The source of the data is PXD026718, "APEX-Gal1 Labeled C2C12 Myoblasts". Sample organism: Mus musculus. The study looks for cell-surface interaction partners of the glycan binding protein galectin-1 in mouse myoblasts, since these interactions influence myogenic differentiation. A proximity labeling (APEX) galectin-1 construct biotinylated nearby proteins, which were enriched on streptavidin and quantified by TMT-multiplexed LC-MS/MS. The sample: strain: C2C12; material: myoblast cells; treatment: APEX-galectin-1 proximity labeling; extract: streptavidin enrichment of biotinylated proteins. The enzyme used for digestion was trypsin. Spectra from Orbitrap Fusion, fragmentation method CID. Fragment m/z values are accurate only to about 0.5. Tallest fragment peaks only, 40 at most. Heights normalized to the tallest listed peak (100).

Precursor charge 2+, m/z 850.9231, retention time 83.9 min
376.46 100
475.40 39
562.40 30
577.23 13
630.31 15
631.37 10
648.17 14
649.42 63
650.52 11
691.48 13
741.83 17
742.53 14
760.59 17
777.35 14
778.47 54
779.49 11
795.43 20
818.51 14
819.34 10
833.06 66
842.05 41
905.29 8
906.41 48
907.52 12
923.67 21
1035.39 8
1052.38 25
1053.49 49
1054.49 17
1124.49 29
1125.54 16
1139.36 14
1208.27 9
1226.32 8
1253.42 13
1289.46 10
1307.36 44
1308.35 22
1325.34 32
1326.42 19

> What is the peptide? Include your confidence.
#1 SMTQEAFQESSVK(tmt): very strong, 99%

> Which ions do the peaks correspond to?
y1	376.46
y4	649.42
y5	778.47
y7	1053.49
y6	906.41
precursor-H2O 2+	842.05
y2	475.40
b12	1325.34
y3	562.40
y8	1124.49
b9	1052.38
b7	795.43
b12 iso1	1326.42
y11 2+	741.83
y7 iso1	1054.49
y8 iso1	1125.54
b6-H2O	630.31
b10	1139.36
b7-H2O	777.35
b6	648.17
y10 2+	691.48
b5	577.23
y6 iso1	907.52
y5 iso1	779.49
y4 iso1	650.52
b9-NH3	1035.39
b11	1226.32
b8-H2O	905.29

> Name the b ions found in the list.
b5, b6, b7, b9, b10, b11 and b12.